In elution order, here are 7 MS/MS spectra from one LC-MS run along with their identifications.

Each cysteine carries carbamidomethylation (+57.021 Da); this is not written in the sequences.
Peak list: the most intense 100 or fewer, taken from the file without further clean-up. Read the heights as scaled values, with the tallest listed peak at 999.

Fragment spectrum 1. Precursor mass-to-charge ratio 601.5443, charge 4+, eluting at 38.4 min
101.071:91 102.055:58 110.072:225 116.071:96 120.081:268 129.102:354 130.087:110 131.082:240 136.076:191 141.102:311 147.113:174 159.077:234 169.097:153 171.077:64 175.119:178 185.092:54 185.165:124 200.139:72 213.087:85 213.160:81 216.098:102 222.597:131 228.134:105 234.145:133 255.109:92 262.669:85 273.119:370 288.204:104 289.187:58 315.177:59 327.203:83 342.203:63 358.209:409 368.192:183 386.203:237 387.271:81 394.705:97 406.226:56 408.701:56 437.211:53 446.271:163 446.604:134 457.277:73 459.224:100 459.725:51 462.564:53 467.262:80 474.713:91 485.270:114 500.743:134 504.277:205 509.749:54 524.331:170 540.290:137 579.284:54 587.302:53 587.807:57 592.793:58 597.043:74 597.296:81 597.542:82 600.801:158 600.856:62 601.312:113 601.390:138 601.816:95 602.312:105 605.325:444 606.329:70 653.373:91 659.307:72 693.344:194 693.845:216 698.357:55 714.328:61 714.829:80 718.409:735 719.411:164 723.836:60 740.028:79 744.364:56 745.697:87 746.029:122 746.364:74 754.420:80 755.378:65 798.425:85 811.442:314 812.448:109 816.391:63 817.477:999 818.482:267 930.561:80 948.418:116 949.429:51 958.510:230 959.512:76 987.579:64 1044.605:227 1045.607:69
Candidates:
1) APPRPCHTTPDSQFGTEHVLR: 99%
Modifications: only the fixed ones
Molecular formula: C103H159N33O32S
From protein: Extended synaptotagmin-1 (ESYT1, Q9BSJ8)
Taxon: Homo sapiens
Interpreted peaks: {"175.119": "y1", "288.204": "y2", "387.271": "y3", "524.331": "y4", "262.669": "y4++", "653.373": "y5", "754.420": "y6", "811.442": "y7", "406.226": "y7++", "958.510": "y8", "587.302": "y10++", "693.344": "y12++", "462.564": "y12+++", "745.697": "y19+++", "169.097": "b2", "816.391": "b7", "408.701": "b7++", "459.224": "b8++", "509.749": "b9++", "659.307": "b12++", "500.743": "b9-H2O++", "714.328": "b13-H2O++", "141.102": "a2", "597.043": "prec-H2O++++", "597.296": "prec-NH3++++", "437.211": "HTTP internal", "101.071": "imm Q", "102.055": "imm E", "110.072": "imm H", "120.081": "imm F", "459.725": "b8++ 13C", "587.807": "y10++ 13C", "597.542": "prec-NH3++++ 13C", "693.845": "y12++ 13C", "714.829": "b13-H2O++ 13C", "746.029": "y19+++ 13C", "746.364": "y19+++ 13C2", "812.448": "y7 13C", "959.512": "y8 13C"}

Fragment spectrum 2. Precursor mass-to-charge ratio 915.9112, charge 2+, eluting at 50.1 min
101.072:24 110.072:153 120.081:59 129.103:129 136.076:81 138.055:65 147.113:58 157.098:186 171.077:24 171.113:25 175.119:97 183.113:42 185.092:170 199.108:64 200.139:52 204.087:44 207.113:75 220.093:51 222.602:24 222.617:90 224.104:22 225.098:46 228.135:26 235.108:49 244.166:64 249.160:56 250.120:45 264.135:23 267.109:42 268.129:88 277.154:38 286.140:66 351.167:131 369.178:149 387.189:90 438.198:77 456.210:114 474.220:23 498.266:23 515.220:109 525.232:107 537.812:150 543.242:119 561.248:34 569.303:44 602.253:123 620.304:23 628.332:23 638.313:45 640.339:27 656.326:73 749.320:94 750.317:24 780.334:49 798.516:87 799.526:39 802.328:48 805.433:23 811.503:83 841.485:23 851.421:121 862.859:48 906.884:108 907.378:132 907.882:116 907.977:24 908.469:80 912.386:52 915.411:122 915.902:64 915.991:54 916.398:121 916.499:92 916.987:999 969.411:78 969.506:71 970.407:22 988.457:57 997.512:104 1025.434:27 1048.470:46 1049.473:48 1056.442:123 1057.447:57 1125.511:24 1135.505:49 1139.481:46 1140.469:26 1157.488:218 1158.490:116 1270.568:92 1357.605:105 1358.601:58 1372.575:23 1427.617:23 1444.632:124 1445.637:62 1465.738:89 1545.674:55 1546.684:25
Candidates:
1) SPTTSSITSGYFSHSASN: 99%
Modifications: none
Molecular formula: C77H115N21O31
From protein: Kinesin-like protein KIF13A (KIF13A, Q9H1H9)
Taxon: Homo sapiens
Interpreted peaks: {"220.093": "y2", "515.220": "y5", "602.253": "y6", "749.320": "y7", "912.386": "y8", "969.411": "y9", "1056.442": "y10", "1157.488": "y11", "1270.568": "y12", "1357.605": "y13", "1444.632": "y14", "1545.674": "y15", "185.092": "b2", "286.140": "b3", "387.189": "b4", "474.220": "b5", "561.248": "b6", "1139.481": "y11-H2O", "1140.469": "y11-NH3", "1427.617": "y14-NH3", "268.129": "b3-H2O", "369.178": "b4-H2O", "456.210": "b5-H2O", "543.242": "b6-H2O", "656.326": "b7-H2O", "157.098": "a2", "171.113": "PT-CO internal", "199.108": "PT internal", "207.113": "FS-CO internal", "225.098": "SH internal", "235.108": "FS internal", "110.072": "imm H", "120.081": "imm F", "136.076": "imm Y", "750.317": "y7 13C", "970.407": "y9 13C", "1057.447": "y10 13C", "1158.490": "y11 13C", "1358.601": "y13 13C", "1445.637": "y14 13C", "1546.684": "y15 13C"}

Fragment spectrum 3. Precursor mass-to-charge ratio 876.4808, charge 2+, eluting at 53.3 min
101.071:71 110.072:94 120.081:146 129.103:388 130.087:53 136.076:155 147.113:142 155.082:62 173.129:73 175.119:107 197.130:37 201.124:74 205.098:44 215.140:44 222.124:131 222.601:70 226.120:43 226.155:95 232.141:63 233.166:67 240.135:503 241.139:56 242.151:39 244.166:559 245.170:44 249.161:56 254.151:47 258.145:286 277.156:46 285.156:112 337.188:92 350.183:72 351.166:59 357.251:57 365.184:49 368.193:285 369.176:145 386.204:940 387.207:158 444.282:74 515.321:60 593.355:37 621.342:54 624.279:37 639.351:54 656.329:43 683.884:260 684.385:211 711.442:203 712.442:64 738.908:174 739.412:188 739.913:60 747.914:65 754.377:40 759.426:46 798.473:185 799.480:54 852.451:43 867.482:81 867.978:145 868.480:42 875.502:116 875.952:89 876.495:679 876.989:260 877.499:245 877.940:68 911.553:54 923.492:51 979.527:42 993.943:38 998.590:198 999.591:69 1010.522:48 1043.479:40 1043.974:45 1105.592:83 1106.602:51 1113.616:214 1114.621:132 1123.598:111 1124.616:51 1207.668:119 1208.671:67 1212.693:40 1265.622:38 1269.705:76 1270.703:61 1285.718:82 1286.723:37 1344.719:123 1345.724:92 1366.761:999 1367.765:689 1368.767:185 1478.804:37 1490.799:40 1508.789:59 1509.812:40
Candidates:
1) Q(deam)KQPGVDSLSPVASLPK: 99%
Modifications: deamidation on Q1
Molecular formula: C77H130N20O26
From protein: Zinc finger MYM-type protein 2 (ZMYM2, Q9UBW7)
Taxon: Homo sapiens
Interpreted peaks: {"147.113": "y1", "244.166": "y2", "357.251": "y3", "444.282": "y4", "515.321": "y5", "711.442": "y7", "798.473": "y8", "911.553": "y9", "998.590": "y10", "1113.616": "y11", "1212.693": "y12", "1269.705": "y13", "1366.761": "y14", "683.884": "y14++", "747.914": "y15++", "258.145": "b2", "386.204": "b3", "639.351": "b6", "754.377": "b7", "1508.789": "b15", "129.103": "y1-H2O", "130.087": "y1-NH3", "226.155": "y2-H2O", "738.908": "y15-H2O++", "240.135": "b2-H2O", "368.193": "b3-H2O", "369.176": "b3-NH3", "621.342": "b6-H2O", "1490.799": "b15-H2O", "867.482": "prec-H2O++", "155.082": "PG internal", "173.129": "SL-CO internal", "197.130": "PV internal", "201.124": "SL internal", "226.120": "QP internal", "254.151": "PGV internal", "101.071": "imm Q", "241.139": "b2-H2O 13C", "245.170": "y2 13C", "387.207": "b3 13C", "684.385": "y14++ 13C", "712.442": "y7 13C", "739.412": "y15-H2O++ 13C", "739.913": "y15-H2O++ 13C2", "799.480": "y8 13C", "867.978": "prec-H2O++ 13C", "868.480": "prec-H2O++ 13C2", "999.591": "y10 13C", "1114.621": "y11 13C", "1270.703": "y13 13C", "1367.765": "y14 13C", "1368.767": "y14 13C2"}

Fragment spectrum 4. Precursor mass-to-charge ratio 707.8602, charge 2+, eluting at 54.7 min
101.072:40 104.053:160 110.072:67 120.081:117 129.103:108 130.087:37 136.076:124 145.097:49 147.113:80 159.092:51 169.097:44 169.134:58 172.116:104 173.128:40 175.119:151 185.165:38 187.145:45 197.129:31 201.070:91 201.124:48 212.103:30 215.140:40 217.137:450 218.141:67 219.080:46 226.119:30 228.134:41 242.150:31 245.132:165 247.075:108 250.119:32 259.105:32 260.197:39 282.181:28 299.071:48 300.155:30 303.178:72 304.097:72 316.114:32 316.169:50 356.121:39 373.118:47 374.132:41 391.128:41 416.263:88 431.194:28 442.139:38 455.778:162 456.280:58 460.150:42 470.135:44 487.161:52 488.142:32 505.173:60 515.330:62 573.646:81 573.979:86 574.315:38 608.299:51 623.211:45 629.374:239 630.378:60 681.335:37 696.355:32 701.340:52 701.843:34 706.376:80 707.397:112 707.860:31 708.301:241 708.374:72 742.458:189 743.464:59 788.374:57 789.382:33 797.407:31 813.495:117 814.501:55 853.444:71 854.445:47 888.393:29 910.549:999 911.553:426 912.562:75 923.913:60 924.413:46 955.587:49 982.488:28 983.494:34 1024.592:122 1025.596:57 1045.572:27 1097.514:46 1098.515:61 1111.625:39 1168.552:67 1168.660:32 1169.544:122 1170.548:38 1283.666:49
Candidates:
1) MDGSNPALNVLQR: 99%
Modifications: none
Molecular formula: C58H99N19O20S
From protein: E3 ubiquitin-protein ligase TRIP12 (TRIP12, Q14669)
Taxon: Homo sapiens
Interpreted peaks: {"175.119": "y1", "303.178": "y2", "416.263": "y3", "515.330": "y4", "629.374": "y5", "742.458": "y6", "813.495": "y7", "910.549": "y8", "455.778": "y8++", "1024.592": "y9", "1111.625": "y10", "1283.666": "y12", "247.075": "b2", "304.097": "b3", "391.128": "b4", "505.173": "b5", "373.118": "b4-H2O", "487.161": "b5-H2O", "488.142": "b5-NH3", "219.080": "a2", "707.860": "prec++", "169.097": "PA internal", "212.103": "NP internal", "228.134": "LN internal", "242.150": "LQ internal", "259.105": "GSN internal", "282.181": "PAL internal", "374.132": "DGSN internal", "101.072": "imm Q", "104.053": "imm M", "456.280": "y8++ 13C", "630.378": "y5 13C", "743.464": "y6 13C", "814.501": "y7 13C", "911.553": "y8 13C", "912.562": "y8 13C2", "1025.596": "y9 13C"}

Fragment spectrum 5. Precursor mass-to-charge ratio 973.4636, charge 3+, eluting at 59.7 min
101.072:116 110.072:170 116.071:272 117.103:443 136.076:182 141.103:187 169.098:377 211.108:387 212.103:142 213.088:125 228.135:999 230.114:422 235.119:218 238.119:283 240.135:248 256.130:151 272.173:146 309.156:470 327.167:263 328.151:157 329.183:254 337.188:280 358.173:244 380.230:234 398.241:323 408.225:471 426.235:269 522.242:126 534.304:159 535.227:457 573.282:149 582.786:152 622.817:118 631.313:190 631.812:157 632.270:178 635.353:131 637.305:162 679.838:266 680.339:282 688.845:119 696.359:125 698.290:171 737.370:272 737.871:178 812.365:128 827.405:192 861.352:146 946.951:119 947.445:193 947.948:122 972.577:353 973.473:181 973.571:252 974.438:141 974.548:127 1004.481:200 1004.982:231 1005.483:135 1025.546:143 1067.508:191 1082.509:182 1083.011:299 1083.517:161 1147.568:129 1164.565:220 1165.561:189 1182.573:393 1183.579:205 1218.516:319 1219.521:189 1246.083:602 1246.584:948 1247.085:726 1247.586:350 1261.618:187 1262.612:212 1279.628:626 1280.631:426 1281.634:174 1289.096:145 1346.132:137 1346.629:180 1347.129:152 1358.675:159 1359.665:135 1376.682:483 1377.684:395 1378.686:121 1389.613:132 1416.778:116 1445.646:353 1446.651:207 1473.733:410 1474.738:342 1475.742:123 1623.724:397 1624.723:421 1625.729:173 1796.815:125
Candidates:
1) VQTQQYYPHGENPPPPGFIMHGNVNP: 99%
Modifications: none
Molecular formula: C132H188N36O38S
From protein: Protein transport protein Sec31A (SEC31A, O94979)
Taxon: Homo sapiens
Interpreted peaks: {"116.071": "y1", "230.114": "y2", "637.305": "y6", "1182.573": "y11", "1279.628": "y12", "1376.682": "y13", "688.845": "y13++", "1473.733": "y14", "737.370": "y14++", "1004.481": "y19++", "1346.132": "y24++", "228.135": "b2", "329.183": "b3", "1445.646": "b12", "212.103": "y2-H2O", "213.088": "y2-NH3", "1262.612": "y12-NH3", "680.339": "y13-NH3++", "946.951": "y18-H2O++", "947.445": "y18-NH3++", "211.108": "b2-NH3", "1067.508": "b19-NH3++", "309.156": "NPP internal", "358.173": "QTQ internal", "535.227": "PHGEN internal", "101.072": "imm Q", "110.072": "imm H", "136.076": "imm Y", "737.871": "y14++ 13C", "947.948": "y18-NH3++ 13C", "1004.982": "y19++ 13C", "1005.483": "y19++ 13C2", "1183.579": "y11 13C", "1280.631": "y12 13C", "1281.634": "y12 13C2", "1346.629": "y24++ 13C", "1347.129": "y24++ 13C2", "1377.684": "y13 13C", "1378.686": "y13 13C2", "1446.651": "b12 13C", "1474.738": "y14 13C", "1475.742": "y14 13C2"}
Probable second peptide in the scan: APASVPETPTAVTAPHSSSWDTYYQPR, charge 3, m/z 972.80; its peaks: b2 169.098, b3 240.135, y2 272.173, b4 327.167, b5 426.235, y6 827.405, y11 1389.613, y13 1623.724

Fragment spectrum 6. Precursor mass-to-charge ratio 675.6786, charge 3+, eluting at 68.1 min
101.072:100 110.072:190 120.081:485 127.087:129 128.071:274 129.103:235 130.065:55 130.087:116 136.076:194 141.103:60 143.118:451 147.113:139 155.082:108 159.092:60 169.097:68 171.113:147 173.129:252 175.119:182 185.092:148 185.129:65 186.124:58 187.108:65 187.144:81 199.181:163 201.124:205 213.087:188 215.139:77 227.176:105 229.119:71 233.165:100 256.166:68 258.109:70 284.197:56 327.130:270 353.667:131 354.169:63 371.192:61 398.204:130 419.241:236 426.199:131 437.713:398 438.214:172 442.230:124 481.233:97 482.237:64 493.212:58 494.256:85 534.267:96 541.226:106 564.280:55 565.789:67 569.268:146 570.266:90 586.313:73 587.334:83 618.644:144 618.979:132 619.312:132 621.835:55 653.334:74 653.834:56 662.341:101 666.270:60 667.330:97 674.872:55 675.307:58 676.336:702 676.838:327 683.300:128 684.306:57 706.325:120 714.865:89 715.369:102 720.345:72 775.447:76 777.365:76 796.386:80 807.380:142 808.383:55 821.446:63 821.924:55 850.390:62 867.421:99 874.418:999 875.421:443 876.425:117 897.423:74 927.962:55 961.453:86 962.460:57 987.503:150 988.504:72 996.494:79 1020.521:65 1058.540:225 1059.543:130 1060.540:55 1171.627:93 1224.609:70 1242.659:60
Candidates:
1) GIPDNVDAALALPAHSYSGR picked at isotope +1: 90%
Modifications: none
Molecular formula: C88H138N26O29
From protein: Vitronectin (VTN, P04004)
Taxon: Homo sapiens
Interpreted peaks: {"175.119": "y1", "569.268": "y5", "706.325": "y6", "353.667": "y6++", "777.365": "y7", "874.418": "y8", "437.713": "y8++", "987.503": "y9", "494.256": "y9++", "1058.540": "y10", "1171.627": "y11", "586.313": "y11++", "1242.659": "y12", "621.835": "y12++", "714.865": "y14++", "618.644": "y18+++", "171.113": "b2", "143.118": "a2", "256.166": "AAL internal", "258.109": "DAA internal", "327.130": "PDN internal", "371.192": "DAAL internal", "419.241": "LPAH internal", "426.199": "PDNV internal", "541.226": "PDNVD internal", "110.072": "imm H", "136.076": "imm Y", "354.169": "y6++ 13C", "438.214": "y8++ 13C", "570.266": "y5 13C", "618.979": "y18+++ 13C", "619.312": "y18+++ 13C2", "715.369": "y14++ 13C", "875.421": "y8 13C", "876.425": "y8 13C2", "988.504": "y9 13C", "1059.543": "y10 13C", "1060.540": "y10 13C2"}

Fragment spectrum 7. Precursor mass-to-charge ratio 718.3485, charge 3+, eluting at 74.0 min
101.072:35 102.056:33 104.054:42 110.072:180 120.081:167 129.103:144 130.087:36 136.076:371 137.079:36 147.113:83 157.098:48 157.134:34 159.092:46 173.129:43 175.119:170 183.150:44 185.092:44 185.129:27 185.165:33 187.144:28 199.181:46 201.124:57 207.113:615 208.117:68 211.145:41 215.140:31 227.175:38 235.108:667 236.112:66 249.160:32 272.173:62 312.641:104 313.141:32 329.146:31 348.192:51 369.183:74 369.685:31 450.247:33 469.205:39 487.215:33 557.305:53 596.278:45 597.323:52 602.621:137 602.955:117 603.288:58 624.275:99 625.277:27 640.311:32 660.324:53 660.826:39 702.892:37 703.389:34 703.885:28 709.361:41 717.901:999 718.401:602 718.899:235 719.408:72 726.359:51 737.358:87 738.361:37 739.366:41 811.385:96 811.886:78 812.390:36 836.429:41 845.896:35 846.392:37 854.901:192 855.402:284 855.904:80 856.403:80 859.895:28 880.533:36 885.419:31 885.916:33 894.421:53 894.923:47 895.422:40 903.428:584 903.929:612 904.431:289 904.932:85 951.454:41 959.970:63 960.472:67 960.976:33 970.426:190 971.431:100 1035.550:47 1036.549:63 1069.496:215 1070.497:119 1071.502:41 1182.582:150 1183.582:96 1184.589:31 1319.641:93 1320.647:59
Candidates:
1) AYLPSGSSAHLVDEEFFQR: 99%
Modifications: none
Molecular formula: C97H141N25O31
From protein: Microtubule-associated protein 1S (MAP1S, Q66K74)
Taxon: Homo sapiens
Interpreted peaks: {"175.119": "y1", "450.247": "y3", "726.359": "y5", "855.402": "y6", "970.426": "y7", "1069.496": "y8", "1182.582": "y9", "1319.641": "y10", "660.324": "y10++", "811.385": "y14++", "854.901": "y15++", "903.428": "y16++", "602.621": "y16+++", "959.970": "y17++", "235.108": "b2", "348.192": "b3", "845.896": "y15-H2O++", "894.421": "y16-H2O++", "951.454": "y17-NH3++", "207.113": "a2", "157.098": "PS-CO internal", "183.150": "LP-CO internal", "185.092": "PS internal", "211.145": "LP internal", "329.146": "PSGS internal", "487.215": "PSGSSA internal", "101.072": "imm Q", "102.056": "imm E", "110.072": "imm H", "120.081": "imm F", "136.076": "imm Y", "137.079": "imm Y 13C", "208.117": "a2 13C", "236.112": "b2 13C", "602.955": "y16+++ 13C", "603.288": "y16+++ 13C2", "660.826": "y10++ 13C", "811.886": "y14++ 13C", "812.390": "y14++ 13C2", "846.392": "y15-H2O++ 13C", "856.403": "y6 13C", "894.923": "y16-H2O++ 13C", "895.422": "y16-H2O++ 13C2", "903.929": "y16++ 13C", "904.431": "y16++ 13C2", "904.932": "y16++ 13C3", "960.472": "y17++ 13C", "960.976": "y17++ 13C2", "971.431": "y7 13C", "1070.497": "y8 13C", "1071.502": "y8 13C2", "1183.582": "y9 13C", "1184.589": "y9 13C2", "1320.647": "y10 13C"}

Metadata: The sample is from Homo sapiens. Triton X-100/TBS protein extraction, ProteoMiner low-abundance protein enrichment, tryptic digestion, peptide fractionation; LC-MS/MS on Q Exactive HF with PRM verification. Conditions of this sample: material: bladder tissue; method: LC-MS/MS, Q Exactive HF. The spectra were recorded with HCD fragmentation.